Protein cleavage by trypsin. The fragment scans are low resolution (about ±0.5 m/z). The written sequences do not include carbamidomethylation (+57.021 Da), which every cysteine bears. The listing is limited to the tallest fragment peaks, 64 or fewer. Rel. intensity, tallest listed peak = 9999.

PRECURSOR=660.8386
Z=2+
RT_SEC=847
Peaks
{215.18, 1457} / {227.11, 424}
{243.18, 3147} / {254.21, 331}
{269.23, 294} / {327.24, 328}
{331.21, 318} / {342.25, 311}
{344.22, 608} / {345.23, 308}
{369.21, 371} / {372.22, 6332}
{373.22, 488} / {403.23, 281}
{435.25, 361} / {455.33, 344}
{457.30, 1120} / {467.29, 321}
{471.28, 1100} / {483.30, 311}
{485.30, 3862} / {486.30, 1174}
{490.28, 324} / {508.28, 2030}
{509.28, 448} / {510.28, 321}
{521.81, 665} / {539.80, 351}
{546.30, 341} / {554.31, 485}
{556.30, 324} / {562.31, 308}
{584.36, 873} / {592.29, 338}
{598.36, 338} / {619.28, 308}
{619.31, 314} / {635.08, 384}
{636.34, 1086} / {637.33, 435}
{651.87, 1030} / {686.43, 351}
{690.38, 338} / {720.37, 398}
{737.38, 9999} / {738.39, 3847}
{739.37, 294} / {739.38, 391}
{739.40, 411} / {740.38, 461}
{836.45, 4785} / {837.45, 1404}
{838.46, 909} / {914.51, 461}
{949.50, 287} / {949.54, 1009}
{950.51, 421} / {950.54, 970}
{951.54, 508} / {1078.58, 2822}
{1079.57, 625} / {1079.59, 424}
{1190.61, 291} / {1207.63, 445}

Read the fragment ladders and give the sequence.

With a charge of 2+, the precursor at m/z 660.8386 amounts to 1319.663 Da as a neutral molecule.

From a start of water plus a proton (19.018), the y ions read from the C-terminal end:
y 508.28: +489.26 = a gap, left open
y 636.34: +128.06 = K/Q
y 737.38: +101.04 = T
y 836.45: +99.07 = V
y 949.54: +113.09 = L/I
y 1078.58: +129.04 = E
y 1207.63: +129.05 = E
The last y ion falls 113.04 short of MH+, which corresponds to L/I

b-ion series, N-terminus onward, starting at 1.007 (a proton):
b2 243.18: +242.17 = possibly E + L/I, or K/Q + N
b3 372.22: +129.04 = E
b4 485.30: +113.08 = L/I
b5 584.36: +99.06 = V
b 914.51: +330.15 = a gap, left open
Interval from the last b ion to the full peptide (MH+ less H2O): 388.15 = a gap, left open

Given the precursor mass, the b ion at 914.51 and the y ion at 508.28 break bonds that are 101.11 apart: T

So far the sequence reads LEELVT(K/Q)T{388.15}, with masses in place of the unread parts. Mass does not tell L from I, so L stands for either.

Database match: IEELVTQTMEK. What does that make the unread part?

388.15 Da is MEK, whose residues add up to 388.178.
Total: 1319.664 Da calculated, 1319.663 Da from the precursor.

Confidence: 99%
Interpreted peaks: y4 508.28, y5 +Q 636.34, y6 +T 737.38, y6++ 369.21, y7 +V 836.45, y8 +L 949.54, y9 +E 1078.58, y9++ 539.80, y10 +E 1207.63, b2 +IE 243.18, b3 +E 372.22, b4 +L 485.30, b5 +V 584.36, b8 +TQT 914.51, y4-H2O 490.28, y5-NH3 619.31, y6-NH3 720.37, y10-NH3 1190.61, b4-H2O 467.29, a2 215.18, a3 344.22, a4 457.30, prec-H2O++ 651.87, b3 iso1 373.22, b4 iso1 486.30, y4 iso1 509.28, y5 iso1 637.33, y6 iso1 738.39, y7 iso1 837.45, y8 iso1 950.51, y9 iso1 1079.57